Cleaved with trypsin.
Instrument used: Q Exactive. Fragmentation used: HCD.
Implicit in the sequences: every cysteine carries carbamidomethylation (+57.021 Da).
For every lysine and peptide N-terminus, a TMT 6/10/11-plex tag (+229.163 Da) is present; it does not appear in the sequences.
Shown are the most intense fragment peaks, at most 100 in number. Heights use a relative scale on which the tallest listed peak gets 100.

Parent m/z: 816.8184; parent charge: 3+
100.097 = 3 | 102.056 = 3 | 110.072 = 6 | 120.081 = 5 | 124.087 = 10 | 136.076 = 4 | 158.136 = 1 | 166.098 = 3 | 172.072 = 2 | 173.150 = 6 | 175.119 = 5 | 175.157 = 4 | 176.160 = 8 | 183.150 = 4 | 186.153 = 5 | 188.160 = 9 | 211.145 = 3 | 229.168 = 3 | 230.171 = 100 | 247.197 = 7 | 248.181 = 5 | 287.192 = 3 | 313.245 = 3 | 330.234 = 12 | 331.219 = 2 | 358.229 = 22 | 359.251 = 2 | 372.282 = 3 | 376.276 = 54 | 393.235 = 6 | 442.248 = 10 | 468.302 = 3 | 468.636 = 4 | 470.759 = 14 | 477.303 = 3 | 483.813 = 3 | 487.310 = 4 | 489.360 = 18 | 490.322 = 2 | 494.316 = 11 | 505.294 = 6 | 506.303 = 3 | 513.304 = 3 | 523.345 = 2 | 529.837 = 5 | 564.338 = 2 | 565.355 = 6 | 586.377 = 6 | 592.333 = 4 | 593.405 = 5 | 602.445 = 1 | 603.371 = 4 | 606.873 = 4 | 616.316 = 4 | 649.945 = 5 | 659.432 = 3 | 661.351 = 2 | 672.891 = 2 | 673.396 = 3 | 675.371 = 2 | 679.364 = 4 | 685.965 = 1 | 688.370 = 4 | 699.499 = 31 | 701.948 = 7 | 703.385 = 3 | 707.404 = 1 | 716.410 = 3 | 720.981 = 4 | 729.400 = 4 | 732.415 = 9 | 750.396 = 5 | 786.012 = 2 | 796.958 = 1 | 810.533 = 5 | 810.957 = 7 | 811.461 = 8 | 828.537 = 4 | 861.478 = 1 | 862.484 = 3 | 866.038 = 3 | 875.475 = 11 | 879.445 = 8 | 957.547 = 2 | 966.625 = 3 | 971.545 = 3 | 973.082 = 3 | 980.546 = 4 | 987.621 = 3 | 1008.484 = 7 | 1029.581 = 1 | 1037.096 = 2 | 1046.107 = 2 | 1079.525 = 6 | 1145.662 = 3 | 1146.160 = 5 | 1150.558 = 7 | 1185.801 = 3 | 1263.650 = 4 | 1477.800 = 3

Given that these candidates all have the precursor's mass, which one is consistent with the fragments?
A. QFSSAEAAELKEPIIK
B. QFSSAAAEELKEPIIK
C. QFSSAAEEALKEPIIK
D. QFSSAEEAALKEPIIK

D fits best. Matching b and y ions: 21 for A, 20 for B, 21 for C and 24 for D.

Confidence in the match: confident, 99%
Peak assignments:
mz,ion
230.171,intact tag
376.276,y1
699.499,y4
358.229,b1
489.360,y2
330.234,a1
875.475,b12^2+
811.461,b11^2+ isotope
879.445,b6
810.957,b11^2+
1150.558,b9
1008.484,b7
505.294,b2
1079.525,b8
750.396,b5
120.081,immonium F
649.945,y7^2+
593.405,y6^2+
810.533,y5-H2O
828.537,y5
592.333,b3
679.364,b4
720.981,y9^2+
1263.650,b10
980.546,b14^2+
971.545,b14-H2O^2+
477.303,a2
1185.801,y6
102.056,immonium E
1046.107,y15^2+
661.351,b4-H2O
1037.096,b15^2+
564.338,a3
359.251,y1-NH3
602.445,y3